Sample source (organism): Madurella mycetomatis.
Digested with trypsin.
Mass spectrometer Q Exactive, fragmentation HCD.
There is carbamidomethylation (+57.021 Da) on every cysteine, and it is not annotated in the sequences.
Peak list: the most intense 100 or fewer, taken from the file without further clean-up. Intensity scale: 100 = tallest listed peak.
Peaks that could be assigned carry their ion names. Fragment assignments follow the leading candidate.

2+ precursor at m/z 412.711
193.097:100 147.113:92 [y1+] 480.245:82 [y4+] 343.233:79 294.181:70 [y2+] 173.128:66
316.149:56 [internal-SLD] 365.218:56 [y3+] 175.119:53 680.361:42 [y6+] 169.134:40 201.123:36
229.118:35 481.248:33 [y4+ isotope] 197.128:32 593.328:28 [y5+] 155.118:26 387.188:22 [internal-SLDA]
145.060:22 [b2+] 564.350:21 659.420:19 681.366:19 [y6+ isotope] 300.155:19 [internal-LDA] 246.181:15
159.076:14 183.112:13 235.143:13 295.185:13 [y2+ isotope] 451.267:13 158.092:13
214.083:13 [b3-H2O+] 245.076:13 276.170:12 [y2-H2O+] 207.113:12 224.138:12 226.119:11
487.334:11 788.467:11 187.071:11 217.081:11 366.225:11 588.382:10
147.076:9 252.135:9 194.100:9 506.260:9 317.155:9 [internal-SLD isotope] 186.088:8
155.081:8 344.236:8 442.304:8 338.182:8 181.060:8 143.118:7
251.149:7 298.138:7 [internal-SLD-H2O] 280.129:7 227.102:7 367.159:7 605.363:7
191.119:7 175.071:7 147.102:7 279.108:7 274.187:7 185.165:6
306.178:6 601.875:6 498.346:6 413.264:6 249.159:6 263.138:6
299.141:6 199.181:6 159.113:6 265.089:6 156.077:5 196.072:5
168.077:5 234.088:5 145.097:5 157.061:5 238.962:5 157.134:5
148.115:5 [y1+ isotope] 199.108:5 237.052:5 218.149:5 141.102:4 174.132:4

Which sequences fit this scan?
GSSLDAFK
Estimated confidence: confident

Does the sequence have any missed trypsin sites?
No missed cleavages.